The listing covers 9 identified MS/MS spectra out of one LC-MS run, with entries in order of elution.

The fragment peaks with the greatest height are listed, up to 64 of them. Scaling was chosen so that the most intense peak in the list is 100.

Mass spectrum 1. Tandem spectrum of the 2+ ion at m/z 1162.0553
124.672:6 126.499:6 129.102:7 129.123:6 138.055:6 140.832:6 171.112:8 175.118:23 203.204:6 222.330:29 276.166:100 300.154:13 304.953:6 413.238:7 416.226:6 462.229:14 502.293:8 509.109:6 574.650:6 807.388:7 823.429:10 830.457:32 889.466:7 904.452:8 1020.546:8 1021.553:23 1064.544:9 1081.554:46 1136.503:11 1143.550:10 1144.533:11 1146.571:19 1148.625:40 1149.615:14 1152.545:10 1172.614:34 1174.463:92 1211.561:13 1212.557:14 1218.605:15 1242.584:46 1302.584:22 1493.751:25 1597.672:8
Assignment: VAELLAQGHTKPPEC[Carbamidomethyl]NDADTR selected as M+1
Match probability: 0.90
Explained intensity: 45% | Protein: F-box/WD repeat-containing protein 5 (Fbxw5, Q9QXW2) | Location: 330-350
Peaks accounted for: b2 (171.112) | y1 (175.118) | y2 (276.166) | b3 (300.154) | b4 (413.238) | y4 (462.229) | b10 (1020.546) | b10 M+1 (1021.553) | b11 (1148.625) | precursor-H2O^2 (1152.545) | y10 (1174.463) | y11 (1302.584)

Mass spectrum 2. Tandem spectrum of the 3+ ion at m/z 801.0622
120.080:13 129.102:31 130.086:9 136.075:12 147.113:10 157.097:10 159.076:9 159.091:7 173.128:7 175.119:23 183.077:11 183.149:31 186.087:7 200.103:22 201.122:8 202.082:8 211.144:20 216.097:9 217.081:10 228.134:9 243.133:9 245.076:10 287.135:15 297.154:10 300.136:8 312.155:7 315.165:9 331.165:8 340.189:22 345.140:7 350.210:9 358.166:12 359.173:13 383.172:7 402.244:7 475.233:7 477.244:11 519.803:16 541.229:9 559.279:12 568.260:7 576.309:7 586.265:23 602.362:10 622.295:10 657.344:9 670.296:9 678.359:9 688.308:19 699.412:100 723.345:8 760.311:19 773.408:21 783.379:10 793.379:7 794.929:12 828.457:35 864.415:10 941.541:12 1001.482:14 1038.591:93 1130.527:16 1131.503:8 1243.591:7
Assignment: AQSESQEPM[Oxidation]ATGQPLEPSLVQR selected as M+2
Match probability: 0.90
Explained intensity: 42% | Protein: Cilia- and flagella-associated protein 70 (Cfap70, D3YVL2) | Location: 855-876
Peaks accounted for: y1 (175.119) | b2-NH3 (183.077) | b2 (200.103) | b3 (287.135) | PLE internal (340.189) | QSE internal (345.140) | y6^2 (350.210) | y3 (402.244) | y9^2 (519.803) | y5 (602.362) | y6 (699.412) | b7 (760.311) | y7 (828.457) | y8 (941.541) | y9 (1038.591)

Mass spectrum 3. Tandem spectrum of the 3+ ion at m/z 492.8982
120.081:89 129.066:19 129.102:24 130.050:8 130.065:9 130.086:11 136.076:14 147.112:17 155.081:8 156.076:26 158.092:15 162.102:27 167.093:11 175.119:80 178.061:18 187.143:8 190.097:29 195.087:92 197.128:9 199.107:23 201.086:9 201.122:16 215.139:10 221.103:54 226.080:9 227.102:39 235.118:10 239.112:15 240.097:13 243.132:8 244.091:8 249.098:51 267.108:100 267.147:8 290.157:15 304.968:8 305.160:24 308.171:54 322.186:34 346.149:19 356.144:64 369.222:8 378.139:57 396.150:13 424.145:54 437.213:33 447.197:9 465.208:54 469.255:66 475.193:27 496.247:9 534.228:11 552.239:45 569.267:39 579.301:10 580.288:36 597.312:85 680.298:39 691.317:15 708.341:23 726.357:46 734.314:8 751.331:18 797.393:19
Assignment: GHIEDQAEQFFR
Match probability: 0.99
Explained intensity: 49% | Protein: GPI-anchor transamidase (Pigk, Q9CXY9) | Location: 28-39 | Specificity: one end was not made by the enzyme
Peaks accounted for: immonium F (120.081) | y1-NH3 (158.092) | a2 (167.093) | y1 (175.119) | b2 (195.087) | AE internal (201.086) | IE-CO internal (215.139) | IE internal (243.132) | DQ internal (244.091) | b3-H2O (290.157) | y2-NH3 (305.160) | b3 (308.171) | y2 (322.186) | b4 (437.213) | y3 (469.255) | b5-H2O (534.228) | b5 (552.239) | y4-H2O (579.301) | y4-NH3 (580.288) | y4 (597.312) | b6 (680.298) | y5-H2O (708.341) | y5 (726.357) | b7-NH3 (734.314) | b7 (751.331) | y6 (797.393)

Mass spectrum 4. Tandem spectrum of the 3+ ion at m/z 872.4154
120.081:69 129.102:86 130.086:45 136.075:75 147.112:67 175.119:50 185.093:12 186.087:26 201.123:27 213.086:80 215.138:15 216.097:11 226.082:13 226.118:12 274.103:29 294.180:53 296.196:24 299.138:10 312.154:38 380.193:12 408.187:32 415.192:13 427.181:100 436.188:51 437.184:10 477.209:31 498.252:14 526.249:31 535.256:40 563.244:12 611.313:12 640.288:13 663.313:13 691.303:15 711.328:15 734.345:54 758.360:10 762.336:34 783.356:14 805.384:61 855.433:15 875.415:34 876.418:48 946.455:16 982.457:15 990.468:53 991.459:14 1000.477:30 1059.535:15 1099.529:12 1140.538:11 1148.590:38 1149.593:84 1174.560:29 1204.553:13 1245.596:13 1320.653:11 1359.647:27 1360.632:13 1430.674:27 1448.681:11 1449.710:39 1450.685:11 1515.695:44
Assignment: TANQTLDGQAVPDVDVNAAAQVC[Carbamidomethyl]EK selected as M+1
Match probability: 0.99
Explained intensity: 44% | Protein: Telomere-associated protein RIF1 (Rif1, Q6PR54) | Location: 1583-1607
Peaks accounted for: y1-H2O (129.102) | y1-NH3 (130.086) | y1 (147.112) | VPD internal (312.154) | b4 (415.192) | PDVD internal (427.181) | y3 (436.188) | PDVDV internal (526.249) | y4 (535.256) | b6-H2O (611.313) | PDVDVN internal (640.288) | y5 (663.313) | y6 (734.345) | y14^2 (758.360) | b8-H2O (783.356) | y7 (805.384) | y8 (876.418) | b10-H2O (982.457) | y9 (990.468) | b10 (1000.477) | b11 (1099.529) | y11 (1204.553) | y14 (1515.695)

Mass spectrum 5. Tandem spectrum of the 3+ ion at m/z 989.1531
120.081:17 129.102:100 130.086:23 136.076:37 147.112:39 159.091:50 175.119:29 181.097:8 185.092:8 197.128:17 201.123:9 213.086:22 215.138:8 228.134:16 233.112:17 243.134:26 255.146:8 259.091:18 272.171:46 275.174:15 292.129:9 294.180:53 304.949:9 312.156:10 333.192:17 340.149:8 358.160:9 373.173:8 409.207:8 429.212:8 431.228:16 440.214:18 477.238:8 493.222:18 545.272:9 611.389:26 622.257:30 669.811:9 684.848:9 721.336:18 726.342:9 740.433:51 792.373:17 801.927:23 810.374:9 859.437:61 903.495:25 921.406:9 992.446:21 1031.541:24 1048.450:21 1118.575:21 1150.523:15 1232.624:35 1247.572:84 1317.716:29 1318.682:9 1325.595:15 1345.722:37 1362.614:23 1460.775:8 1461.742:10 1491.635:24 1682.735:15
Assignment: RVELIEYQSNIKEDPSAAEAVEC[Carbamidomethyl]WK selected as M+1
Match probability: 0.99
Explained intensity: 70% | Protein: Testicular spindle-associated protein SHCBP1L (Shcbp1l, Q3TTP0) | Location: 300-324
Peaks accounted for: b2-NH3^2 (120.081) | y1-H2O (129.102) | y1-NH3 (130.086) | immonium Y (136.076) | y1 (147.112) | immonium W (159.091) | PS internal (185.092) | DP internal (213.086) | EL-CO internal (215.138) | NI internal (228.134) | EL internal (243.134) | YQ internal (292.129) | y2 (333.192) | KED internal (373.173) | y3 (493.222) | b5 (611.389) | y4 (622.257) | y5 (721.336) | b6 (740.433) | y6 (792.373) | b13^2 (801.927) | y14^2 (810.374) | b14^2 (859.437) | b7 (903.495) | y7 (921.406) | y8 (992.446) | b8 (1031.541) | b9 (1118.575) | y10 (1150.523) | b10 (1232.624) | y11 (1247.572) | a11 (1317.716) | b11 (1345.722) | y12 (1362.614) | y13 (1491.635)

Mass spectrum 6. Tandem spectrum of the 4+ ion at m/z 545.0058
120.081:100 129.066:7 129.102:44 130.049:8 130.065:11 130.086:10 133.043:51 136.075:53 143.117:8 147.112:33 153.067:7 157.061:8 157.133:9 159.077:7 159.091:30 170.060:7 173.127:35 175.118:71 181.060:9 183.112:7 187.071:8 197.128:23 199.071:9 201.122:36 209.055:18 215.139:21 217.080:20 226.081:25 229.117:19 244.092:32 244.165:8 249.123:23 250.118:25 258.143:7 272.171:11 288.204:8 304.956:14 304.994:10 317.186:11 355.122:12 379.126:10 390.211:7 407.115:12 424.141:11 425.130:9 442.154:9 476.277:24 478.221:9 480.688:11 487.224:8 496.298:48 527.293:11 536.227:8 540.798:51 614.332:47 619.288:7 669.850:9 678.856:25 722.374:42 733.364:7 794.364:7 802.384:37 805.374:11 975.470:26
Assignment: ENESIC[Carbamidomethyl]SEFEAIRDHALR selected as M+1
Match probability: 0.99
Explained intensity: 54% | Protein: Dynein axonemal heavy chain 12 (Dnah12, Q3V0Q1) | Location: 502-519
Peaks accounted for: immonium F (120.081) | immonium C(cam) (133.043) | SI-CO internal (173.127) | y1 (175.118) | SI-H2O internal (183.112) | ES-H2O internal (199.071) | SI internal (201.122) | ES internal (217.080) | b2-H2O (226.081) | b2 (244.092) | y2 (288.204) | b3-H2O (355.122) | b4-H2O (442.154) | y8^2 (476.277) | y4 (496.298) | y9^2 (540.798) | y10^2 (614.332) | y11-H2O^2 (669.850) | y11^2 (678.856) | y12^2 (722.374) | y13^2 (802.384)

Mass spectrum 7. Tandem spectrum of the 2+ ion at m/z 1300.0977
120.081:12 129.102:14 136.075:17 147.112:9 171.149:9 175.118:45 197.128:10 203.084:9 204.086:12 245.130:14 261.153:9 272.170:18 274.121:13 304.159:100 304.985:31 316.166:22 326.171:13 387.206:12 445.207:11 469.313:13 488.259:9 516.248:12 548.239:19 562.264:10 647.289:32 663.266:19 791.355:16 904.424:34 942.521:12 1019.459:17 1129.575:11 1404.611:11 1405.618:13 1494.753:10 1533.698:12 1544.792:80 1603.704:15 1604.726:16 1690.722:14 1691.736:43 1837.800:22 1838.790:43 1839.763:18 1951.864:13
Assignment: LMAAMEIFSAQQQEDIKDEDER selected as M+2
Match probability: 0.98
Explained intensity: 60% | Protein: FAS-associated factor 1 (Faf1, P54731) | Location: 479-500
Peaks accounted for: immonium F (120.081) | y1 (175.118) | MA internal (203.084) | b2 (245.130) | MAA internal (274.121) | y2 (304.159) | b3 (316.166) | b4 (387.206) | AMEI internal (445.207) | y4 (548.239) | b6 (647.289) | y5 (663.266) | y6 (791.355) | y7 (904.424) | y8 (1019.459) | y11 (1404.611) | y11 M+1 (1405.618) | y13 (1603.704) | y14 (1690.722) | y14 M+1 (1691.736) | y15 (1837.800) | y15 M+1 (1838.790)

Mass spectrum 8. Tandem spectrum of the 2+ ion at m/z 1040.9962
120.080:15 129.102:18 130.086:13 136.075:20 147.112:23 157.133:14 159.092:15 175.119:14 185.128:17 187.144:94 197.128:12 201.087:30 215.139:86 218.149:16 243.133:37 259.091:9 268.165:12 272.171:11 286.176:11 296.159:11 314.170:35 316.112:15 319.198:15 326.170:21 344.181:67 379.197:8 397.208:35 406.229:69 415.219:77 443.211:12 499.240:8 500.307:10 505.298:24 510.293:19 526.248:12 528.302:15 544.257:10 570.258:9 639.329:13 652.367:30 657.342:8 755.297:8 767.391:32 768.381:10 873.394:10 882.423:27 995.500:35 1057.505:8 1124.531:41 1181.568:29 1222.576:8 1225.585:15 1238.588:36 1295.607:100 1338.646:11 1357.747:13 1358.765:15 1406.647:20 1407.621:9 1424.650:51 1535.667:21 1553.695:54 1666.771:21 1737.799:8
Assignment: TLEALEEGGGELN[Deamidated]DFVSTAK
Match probability: 0.99
Explained intensity: 82% | Protein: Protein strawberry notch homolog 1 (Sbno1, Q689Z5) | Location: 637-656
Peaks accounted for: immonium F (120.080) | y1-H2O (129.102) | y1-NH3 (130.086) | y1 (147.112) | AL-CO internal (157.133) | AL internal (185.128) | a2 (187.144) | b2-H2O (197.128) | EA internal (201.087) | b2 (215.139) | y2 (218.149) | LE internal (243.133) | EE internal (259.091) | LEA-H2O internal (296.159) | LEA internal (314.170) | EEG internal (316.112) | y3 (319.198) | b3-H2O (326.170) | b3 (344.181) | b4-H2O (397.208) | y4 (406.229) | b4 (415.219) | EALE internal (443.211) | a5 (500.307) | y5 (505.298) | b5-H2O (510.293) | b5 (528.302) | b6-H2O (639.329) | y6 (652.367) | b6 (657.342) | y7 (767.391) | b7-H2O (768.381) | y8 (882.423) | y9 (995.500) | y11 (1181.568) | y12 (1238.588) | y13 (1295.607) | y14-H2O (1406.647) | y14-NH3 (1407.621) | y14 (1424.650) | y15 (1553.695) | y16 (1666.771)

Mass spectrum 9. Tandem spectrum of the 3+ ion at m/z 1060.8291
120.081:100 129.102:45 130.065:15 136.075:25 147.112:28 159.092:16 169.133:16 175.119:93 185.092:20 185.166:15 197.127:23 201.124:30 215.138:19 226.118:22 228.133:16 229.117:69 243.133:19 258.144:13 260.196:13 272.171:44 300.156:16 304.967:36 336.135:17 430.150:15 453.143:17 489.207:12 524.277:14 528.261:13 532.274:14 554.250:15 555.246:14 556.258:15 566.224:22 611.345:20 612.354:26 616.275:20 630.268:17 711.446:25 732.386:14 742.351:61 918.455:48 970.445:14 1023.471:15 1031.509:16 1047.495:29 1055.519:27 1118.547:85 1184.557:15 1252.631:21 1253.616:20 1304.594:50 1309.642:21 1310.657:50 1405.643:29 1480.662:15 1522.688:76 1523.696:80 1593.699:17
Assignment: LDTNESAKQEDILESTTDAAEWSLEVER selected as M+1
Match probability: 0.90
Explained intensity: 32% | Protein: Intraflagellar transport protein 57 homolog (Ift57, Q8BXG3) | Location: 218-245
Peaks accounted for: immonium W (159.092) | y1 (175.119) | a2 (201.124) | b2 (229.117) | y4 (532.274) | b5-H2O (555.246) | b11^2 (616.275) | y6 (732.386) | y7 (918.455) | b9-NH3 (970.445) | y18-H2O^2 (1023.471) | y8 (1047.495) | y9 (1118.547) | y11 (1304.594) | y12 (1405.643)

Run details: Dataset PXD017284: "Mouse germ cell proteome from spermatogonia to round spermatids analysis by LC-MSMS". Sample species: Mus musculus. Sample conditions: material: male germ cells; time: round spermatids; fraction: fraction 1. The protein sample was treated with trypsin for digestion. Mass spectrometer Q Exactive HF, fragmentation HCD.